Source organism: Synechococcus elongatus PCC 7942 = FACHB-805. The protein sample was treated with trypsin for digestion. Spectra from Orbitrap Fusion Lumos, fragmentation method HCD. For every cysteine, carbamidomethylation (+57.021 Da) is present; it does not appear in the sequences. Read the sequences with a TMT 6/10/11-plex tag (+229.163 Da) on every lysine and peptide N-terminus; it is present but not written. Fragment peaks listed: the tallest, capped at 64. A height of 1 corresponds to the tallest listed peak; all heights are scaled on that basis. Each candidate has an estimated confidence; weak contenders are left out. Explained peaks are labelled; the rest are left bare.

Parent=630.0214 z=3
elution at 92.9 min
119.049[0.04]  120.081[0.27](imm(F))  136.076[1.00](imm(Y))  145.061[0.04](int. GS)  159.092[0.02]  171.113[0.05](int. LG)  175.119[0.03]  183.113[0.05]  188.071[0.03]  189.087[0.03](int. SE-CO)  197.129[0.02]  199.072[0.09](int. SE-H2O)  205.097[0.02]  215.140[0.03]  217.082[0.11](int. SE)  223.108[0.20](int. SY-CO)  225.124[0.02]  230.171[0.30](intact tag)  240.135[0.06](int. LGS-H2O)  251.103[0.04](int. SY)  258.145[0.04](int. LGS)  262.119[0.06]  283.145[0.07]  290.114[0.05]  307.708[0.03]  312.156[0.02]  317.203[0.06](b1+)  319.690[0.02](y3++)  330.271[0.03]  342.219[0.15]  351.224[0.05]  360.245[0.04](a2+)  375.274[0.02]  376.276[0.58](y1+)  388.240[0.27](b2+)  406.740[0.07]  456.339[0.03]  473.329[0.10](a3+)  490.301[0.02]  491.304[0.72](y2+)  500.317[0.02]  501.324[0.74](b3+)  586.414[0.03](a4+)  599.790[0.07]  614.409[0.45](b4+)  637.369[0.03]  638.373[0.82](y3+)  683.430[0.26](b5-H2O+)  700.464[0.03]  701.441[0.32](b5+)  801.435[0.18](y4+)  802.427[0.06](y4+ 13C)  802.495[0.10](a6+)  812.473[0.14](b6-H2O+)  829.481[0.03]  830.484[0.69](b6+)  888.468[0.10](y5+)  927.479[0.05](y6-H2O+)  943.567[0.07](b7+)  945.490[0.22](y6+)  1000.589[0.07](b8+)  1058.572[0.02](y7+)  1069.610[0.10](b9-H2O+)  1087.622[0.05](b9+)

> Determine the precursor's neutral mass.
Result 1887.042 Da; calc: (m/z − 1.00728) × 3.

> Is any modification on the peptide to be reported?
No, none to report.

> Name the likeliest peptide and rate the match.
SAIISELGSYFDK, probability 0.99

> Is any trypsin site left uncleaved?
There are none.